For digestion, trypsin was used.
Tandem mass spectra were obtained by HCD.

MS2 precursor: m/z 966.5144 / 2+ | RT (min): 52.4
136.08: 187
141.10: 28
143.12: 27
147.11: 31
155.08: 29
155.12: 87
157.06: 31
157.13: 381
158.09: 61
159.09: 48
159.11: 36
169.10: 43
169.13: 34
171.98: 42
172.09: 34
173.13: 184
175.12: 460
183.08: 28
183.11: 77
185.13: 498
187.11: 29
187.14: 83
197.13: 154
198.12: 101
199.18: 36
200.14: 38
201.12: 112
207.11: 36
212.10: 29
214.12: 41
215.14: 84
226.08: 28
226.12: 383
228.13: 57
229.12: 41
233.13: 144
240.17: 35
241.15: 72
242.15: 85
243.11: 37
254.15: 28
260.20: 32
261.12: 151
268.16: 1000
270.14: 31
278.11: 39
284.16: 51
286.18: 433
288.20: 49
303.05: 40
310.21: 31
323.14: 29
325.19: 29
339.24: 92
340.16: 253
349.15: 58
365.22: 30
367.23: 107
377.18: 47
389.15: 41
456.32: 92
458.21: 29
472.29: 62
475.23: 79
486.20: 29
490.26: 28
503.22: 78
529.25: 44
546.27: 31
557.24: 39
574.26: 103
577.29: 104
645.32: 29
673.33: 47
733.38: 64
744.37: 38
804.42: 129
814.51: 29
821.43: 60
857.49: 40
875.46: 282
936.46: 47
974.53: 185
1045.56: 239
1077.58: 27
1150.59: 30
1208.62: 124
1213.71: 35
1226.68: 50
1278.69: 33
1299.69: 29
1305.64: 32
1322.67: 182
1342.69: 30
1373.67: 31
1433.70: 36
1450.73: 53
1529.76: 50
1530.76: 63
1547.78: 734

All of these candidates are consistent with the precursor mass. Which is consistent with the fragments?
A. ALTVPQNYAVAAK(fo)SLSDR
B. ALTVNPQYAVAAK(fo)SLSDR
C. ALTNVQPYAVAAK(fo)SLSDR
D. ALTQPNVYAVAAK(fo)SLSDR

Answer: A (ALTVPQNYAVAAK(fo)SLSDR). Count of matched b and y ions: 15 for A, 13 for B, 12 for C and 12 for D.

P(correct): 0.90
Peak assignments: 136.08 (imm Y); 157.13 (a2); 158.09 (y1-NH3); 169.13 (internal VP-CO); 173.13 (internal TV-CO); 175.12 (y1); 183.11 (internal TV-H2O); 185.13 (b2); 187.14 (internal LT-CO); 197.13 (internal VP); 198.12 (internal PQ-CO); 200.14 (internal AK(fo)-CO); 201.12 (internal TV); 215.14 (internal LT); 226.12 (internal PQ); 228.13 (internal AK(fo)); 242.15 (internal AVA); 243.11 (internal QN); 268.16 (b3-H2O); 278.11 (internal NY); 286.18 (b3); 325.19 (internal VPQ); 340.16 (internal PQN); 349.15 (internal NYA); 367.23 (b4-H2O); 377.18 (y3); 490.26 (y4); 503.22 (internal PQNY); 574.26 (internal PQNYA); 577.29 (y5); 673.33 (internal PQNYAV); 733.38 (y6); 804.42 (y7); 875.46 (y8); 974.53 (y9); 1045.56 (y10); 1208.62 (y11); 1305.64 (y12-NH3); 1322.67 (y12); 1433.70 (y13-NH3); 1450.73 (y13); 1529.76 (y14-H2O); 1530.76 (y14-NH3); 1547.78 (y14)